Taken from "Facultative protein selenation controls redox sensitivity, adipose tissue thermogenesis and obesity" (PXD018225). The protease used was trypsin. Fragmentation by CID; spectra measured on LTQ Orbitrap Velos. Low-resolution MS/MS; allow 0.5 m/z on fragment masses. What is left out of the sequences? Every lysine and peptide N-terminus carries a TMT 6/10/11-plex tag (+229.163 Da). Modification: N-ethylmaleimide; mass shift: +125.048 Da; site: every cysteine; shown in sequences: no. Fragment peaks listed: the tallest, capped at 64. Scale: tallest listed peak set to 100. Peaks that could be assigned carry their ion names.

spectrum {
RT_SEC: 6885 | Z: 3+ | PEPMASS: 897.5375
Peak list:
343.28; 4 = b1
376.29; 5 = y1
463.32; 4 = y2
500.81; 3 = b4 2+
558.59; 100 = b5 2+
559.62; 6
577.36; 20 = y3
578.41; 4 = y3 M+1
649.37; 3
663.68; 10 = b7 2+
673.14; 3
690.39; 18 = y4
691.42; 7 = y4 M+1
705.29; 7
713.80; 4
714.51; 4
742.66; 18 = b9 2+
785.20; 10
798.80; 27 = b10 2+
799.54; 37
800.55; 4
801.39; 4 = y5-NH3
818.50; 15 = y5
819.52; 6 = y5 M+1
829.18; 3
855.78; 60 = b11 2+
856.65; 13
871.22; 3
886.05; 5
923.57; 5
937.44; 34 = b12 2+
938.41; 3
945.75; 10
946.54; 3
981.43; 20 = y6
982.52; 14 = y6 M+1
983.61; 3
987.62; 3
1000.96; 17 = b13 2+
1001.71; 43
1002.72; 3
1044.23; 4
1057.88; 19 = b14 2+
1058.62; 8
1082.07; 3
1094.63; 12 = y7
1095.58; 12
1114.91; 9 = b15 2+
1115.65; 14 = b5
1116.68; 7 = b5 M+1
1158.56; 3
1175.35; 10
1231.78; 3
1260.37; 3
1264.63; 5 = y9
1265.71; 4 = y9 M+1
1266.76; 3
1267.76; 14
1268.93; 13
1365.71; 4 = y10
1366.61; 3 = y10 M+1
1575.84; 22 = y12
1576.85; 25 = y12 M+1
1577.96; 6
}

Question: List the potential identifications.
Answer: {"LWNKDPLTGILYQINSK": "99%"}

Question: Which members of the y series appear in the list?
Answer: y1, y2, y3, y4, y5, y6, y7, y9, y10 and y12.

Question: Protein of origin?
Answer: Macrophage mannose receptor 1 (Mrc1, Q61830), residues 219 to 235.